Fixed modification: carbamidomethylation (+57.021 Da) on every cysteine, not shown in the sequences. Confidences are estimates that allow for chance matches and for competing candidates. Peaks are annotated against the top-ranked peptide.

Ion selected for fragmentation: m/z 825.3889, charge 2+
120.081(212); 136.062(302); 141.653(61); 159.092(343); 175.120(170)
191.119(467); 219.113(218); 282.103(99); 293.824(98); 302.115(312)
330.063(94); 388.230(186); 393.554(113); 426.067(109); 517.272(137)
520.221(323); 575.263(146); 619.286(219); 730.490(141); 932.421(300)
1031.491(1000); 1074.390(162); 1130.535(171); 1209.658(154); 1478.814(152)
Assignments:
120.081: immonium F
159.092: immonium W
175.120: y1
191.119: a2
219.113: b2
302.115: internal WD
388.230: y4
517.272: y5
520.221: b4
619.286: b5
932.421: y8
1031.491: y9
Proposed peptide: AFWDVVNWDEAAAR
Assignment confidence: 0.99
Calculated monoisotopic mass: 1648.7634 Da
Error: -0.1 ppm
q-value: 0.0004
Observed mass: 1648.763 Da
Order not shown by the fragments: A1-F2, W3-D4, N7-D9

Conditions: Enzyme: trypsin.